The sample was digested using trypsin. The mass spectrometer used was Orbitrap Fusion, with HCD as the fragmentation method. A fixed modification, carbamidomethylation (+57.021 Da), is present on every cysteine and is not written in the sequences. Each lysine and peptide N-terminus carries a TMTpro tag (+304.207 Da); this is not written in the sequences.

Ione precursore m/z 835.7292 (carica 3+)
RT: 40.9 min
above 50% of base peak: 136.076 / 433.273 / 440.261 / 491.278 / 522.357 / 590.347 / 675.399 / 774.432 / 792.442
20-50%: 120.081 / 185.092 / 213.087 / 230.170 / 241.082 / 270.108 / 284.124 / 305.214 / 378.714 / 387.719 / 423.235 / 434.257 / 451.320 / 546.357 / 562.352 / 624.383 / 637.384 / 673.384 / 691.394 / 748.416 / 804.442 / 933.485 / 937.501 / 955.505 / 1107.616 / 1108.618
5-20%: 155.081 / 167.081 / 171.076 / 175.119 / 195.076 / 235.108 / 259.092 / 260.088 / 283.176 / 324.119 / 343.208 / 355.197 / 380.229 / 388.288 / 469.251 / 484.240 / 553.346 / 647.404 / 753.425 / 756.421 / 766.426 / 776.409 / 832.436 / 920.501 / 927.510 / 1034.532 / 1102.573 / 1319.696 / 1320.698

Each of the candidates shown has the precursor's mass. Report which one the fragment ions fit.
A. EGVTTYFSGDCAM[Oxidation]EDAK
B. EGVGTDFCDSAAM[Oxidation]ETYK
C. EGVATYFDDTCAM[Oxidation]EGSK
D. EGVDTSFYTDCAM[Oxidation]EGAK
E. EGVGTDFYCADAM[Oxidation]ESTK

The answer is A. The counts of b and y ions that match are 11 for A, 5 for B, 4 for C, 5 for D and 5 for E.

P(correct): 99%
What each peak is:
120.081: imm(F)
136.076: imm(Y)
235.108: internal FS
260.088: internal SGD
305.214: cleaved tag
434.257: b1
451.320: y1
484.240: y6-NH3 2+
491.278: b2
522.357: y2
562.352: a3
590.347: b3
637.384: y3
673.384: b4-H2O
691.394: b4
748.416: y4-H2O
766.426: y4
774.432: b5-H2O
792.442: b5
920.501: y6-CH4SO
927.510: a6
937.501: b6-H2O
955.505: b6
1102.573: b7